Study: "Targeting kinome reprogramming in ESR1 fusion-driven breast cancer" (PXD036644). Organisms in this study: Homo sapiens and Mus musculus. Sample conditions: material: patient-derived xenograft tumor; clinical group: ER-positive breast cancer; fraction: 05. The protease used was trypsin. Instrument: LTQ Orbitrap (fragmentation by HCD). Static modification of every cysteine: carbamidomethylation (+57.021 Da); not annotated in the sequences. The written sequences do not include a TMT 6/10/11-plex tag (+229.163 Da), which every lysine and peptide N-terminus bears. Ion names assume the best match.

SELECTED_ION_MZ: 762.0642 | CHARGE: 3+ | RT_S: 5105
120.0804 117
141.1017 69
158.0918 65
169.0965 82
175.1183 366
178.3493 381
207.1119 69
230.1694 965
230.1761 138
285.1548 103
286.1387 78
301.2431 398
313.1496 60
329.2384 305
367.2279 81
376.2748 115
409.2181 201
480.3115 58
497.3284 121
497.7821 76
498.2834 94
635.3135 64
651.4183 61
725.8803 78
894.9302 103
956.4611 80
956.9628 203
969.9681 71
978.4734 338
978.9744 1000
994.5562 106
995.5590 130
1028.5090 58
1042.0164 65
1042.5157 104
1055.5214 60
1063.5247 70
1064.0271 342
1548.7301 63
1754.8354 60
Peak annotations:
120.0804 immonium F
158.0918 y1-NH3
175.1183 y1
230.1694 whole tag
301.2431 a1
313.1496 internal PTN
329.2384 b1
409.2181 y3
497.3284 b3
635.3135 y5
969.9681 y17-NH3++
978.4734 y17++
ID: VPAPTNLQFTEVTPESFR with a sodium ion in place of a proton (+21.982 Da); the site is not settled
Posterior probability: 40%
Measured neutral mass: 2283.171 Da